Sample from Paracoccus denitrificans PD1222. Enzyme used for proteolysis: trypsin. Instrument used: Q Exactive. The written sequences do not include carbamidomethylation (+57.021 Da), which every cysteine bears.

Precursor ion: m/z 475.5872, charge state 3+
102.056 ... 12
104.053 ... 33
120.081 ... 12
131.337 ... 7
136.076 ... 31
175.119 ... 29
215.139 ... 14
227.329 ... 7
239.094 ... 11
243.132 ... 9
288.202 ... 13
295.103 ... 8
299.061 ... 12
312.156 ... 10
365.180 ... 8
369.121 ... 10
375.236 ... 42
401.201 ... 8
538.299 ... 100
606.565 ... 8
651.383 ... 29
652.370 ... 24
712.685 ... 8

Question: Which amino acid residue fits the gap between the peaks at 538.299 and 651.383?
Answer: Observed 113.084, residue mass 113.084, matched to leucine or isoleucine (L/I).

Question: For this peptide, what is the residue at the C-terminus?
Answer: The residue is arginine (R).

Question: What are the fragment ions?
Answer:
175.119,y1
288.202,y2
375.236,y3
538.299,y4
651.383,y5
243.132,b2
401.201,b4
312.156,b3-H2O
102.056,a1
215.139,a2
104.053,M immonium
136.076,Y immonium

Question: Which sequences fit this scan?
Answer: ELSAIEMLYSLR
Posterior probability: 0.99

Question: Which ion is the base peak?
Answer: mz=538.299; ion=y4; description=the last 4 residues (YSLR), charge 1+